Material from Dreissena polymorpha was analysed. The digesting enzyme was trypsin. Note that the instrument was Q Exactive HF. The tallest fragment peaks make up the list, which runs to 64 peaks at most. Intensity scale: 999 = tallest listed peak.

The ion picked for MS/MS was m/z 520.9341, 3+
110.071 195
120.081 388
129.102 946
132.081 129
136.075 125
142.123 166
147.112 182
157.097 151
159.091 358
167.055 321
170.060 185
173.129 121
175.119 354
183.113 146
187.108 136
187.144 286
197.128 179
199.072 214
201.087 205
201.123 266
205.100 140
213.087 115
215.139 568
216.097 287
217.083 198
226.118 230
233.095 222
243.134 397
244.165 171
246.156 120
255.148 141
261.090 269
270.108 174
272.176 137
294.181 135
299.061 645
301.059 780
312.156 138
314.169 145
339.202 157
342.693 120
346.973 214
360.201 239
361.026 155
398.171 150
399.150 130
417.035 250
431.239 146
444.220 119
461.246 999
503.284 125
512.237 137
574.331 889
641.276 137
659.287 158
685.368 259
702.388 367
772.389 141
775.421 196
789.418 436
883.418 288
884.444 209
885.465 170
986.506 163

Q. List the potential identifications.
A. IEAESELSQLTNAR (0.99)

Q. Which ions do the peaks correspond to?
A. 175.119 is y1 | 215.139 is a2 | 243.134 is b2 | 246.156 is y2 | 314.169 is b3 | 342.693 is y6-H2O++ | 360.201 is y3 | 444.220 is y4-NH3 | 461.246 is y4 | 512.237 is b5-H2O | 574.331 is y5 | 641.276 is b6-H2O | 659.287 is b6 | 685.368 is y6-NH3 | 702.388 is y6 | 772.389 is y7-NH3 | 789.418 is y7

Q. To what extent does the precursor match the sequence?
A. Compared with the calculated m/z (520.9336), the error amounts to +0.9 ppm.

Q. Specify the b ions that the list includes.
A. b2, b3 and b6.

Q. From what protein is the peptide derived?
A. Major vault protein (DPMN_006608, A0A9D4MVN2), residues 743 to 756.

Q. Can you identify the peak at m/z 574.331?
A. Identity of m/z 574.331: y5 - the last 5 residues (LTNAR), charge 1+.